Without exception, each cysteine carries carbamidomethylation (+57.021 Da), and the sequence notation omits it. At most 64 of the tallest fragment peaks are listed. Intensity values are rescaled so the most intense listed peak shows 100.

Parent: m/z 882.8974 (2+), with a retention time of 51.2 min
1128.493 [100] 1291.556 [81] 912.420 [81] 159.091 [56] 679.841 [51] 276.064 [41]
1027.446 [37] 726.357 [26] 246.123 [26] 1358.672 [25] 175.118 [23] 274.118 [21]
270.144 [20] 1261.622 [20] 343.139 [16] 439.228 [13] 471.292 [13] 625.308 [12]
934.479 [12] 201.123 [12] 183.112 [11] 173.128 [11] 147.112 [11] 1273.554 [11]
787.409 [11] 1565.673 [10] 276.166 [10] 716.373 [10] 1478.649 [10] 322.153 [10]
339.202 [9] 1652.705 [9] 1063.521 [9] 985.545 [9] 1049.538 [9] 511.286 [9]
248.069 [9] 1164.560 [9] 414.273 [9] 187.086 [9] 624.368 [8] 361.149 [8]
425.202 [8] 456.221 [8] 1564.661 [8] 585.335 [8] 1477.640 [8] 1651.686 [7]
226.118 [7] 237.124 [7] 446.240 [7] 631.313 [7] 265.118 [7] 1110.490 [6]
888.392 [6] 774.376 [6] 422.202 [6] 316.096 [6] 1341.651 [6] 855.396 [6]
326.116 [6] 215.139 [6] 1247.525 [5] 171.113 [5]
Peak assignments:
ion	m/z
y(1)+ +R	175.118
y(2)+ +T	276.166
y(3)+ +Y	439.228
y(4)+ +W	625.308
y(5)+ +T	726.357
y(6)+ +E	855.396
y(7)+ +G	912.420
y(8)+ +D	1027.446
y(9)+ +T	1128.493
y(10)+ +Y	1291.556
y(11)+ +W	1477.640
y(12)+ +S	1564.661
y(13)+ +S	1651.686
b(2)+ +IS	201.123
y(3)-NH3+	422.202
y(9)-H2O+	1110.490
y(10)-H2O+	1273.554
b(2)-H2O+	183.112
b(3)-H2O+	270.144
b(4)-H2O+	456.221
a(2)+	173.128
internal YT-CO	237.124
internal SW-CO	246.123
internal YT	265.118
internal SW	274.118
internal SSW-H2O	343.139
internal SSW	361.149
Imm-W	159.091
y(11)+ iso1	1478.649
y(12)+ iso1	1565.673
Top candidate: ISSWYTDGETWYTR, very strong
Modified residues: none; Monoisotopic mass: 1763.7791 Da; Backbone bonds with an ion: 13 of 13; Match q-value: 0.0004; Observed mass: 1763.780 Da; Order taken from the database: none

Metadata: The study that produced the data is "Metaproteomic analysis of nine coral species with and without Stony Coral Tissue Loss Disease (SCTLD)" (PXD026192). Conditions of this sample: organism: Meandrina meandrites; material: coral nubbin (tissue with skeleton). The protease here was trypsin. MS used: Orbitrap Fusion Lumos.